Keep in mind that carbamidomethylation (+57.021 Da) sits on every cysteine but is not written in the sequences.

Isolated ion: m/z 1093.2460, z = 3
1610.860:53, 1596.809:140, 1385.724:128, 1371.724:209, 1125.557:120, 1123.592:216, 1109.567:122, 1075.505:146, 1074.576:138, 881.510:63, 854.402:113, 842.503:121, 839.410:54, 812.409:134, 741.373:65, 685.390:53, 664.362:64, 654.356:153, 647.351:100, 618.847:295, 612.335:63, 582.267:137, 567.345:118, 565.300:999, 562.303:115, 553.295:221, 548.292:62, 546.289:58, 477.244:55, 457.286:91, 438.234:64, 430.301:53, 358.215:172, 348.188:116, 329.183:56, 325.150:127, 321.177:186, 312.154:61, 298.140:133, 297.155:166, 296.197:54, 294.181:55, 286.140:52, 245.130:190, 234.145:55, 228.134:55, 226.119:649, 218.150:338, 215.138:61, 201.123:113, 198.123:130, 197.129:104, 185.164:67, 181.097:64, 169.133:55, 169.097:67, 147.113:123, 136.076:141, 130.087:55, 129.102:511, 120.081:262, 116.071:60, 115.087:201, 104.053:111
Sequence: EGGVLGDVAPTILAAM(+15.99)GLPQPAEMTGQNLLVKA
How sure: low
Neutral mass: 3276.716 Da
Assignments:
1610.860:53 none, 1596.809:140 none, 1385.724:128 none, 1371.724:209 y13, 1125.557:120 none, 1123.592:216 none, 1109.567:122 b12, 1075.505:146 none, 1074.576:138 none, 881.510:63 none, 854.402:113 none, 842.503:121 y8, 839.410:54 none, 812.409:134 none, 741.373:65 none, 685.390:53 none, 664.362:64 none, 654.356:153 none, 647.351:100 none, 618.847:295 none, 612.335:63 none, 582.267:137 none, 567.345:118 none, 565.300:999 none, 562.303:115 none, 553.295:221 none, 548.292:62 none, 546.289:58 none, 477.244:55 none, 457.286:91 none, 438.234:64 b5-H2O, 430.301:53 y4, 358.215:172 none, 348.188:116 none, 329.183:56 none, 325.150:127 b4-H2O, 321.177:186 none, 312.154:61 none, 298.140:133 none, 297.155:166 none, 296.197:54 none, 294.181:55 none, 286.140:52 none, 245.130:190 none, 234.145:55 none, 228.134:55 none, 226.119:649 none, 218.150:338 y2, 215.138:61 none, 201.123:113 y2-NH3, 198.123:130 none, 197.129:104 none, 185.164:67 none, 181.097:64 none, 169.133:55 none, 169.097:67 none, 147.113:123 none, 136.076:141 none, 130.087:55 none, 129.102:511 none, 120.081:262 none, 116.071:60 none, 115.087:201 none, 104.053:111 immonium M

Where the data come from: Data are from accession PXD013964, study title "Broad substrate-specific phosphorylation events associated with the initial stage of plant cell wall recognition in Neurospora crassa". Sample from Neurospora crassa. Sample details: strain: FGSC 2489; genotype: wild type; medium: Vogel's salts, pre-grown on 2% sucrose; treatment: glucomannodextrins; dose: 2 mM; time: 2 minute. The sample was digested using trypsin. Instrument of acquisition: Q Exactive.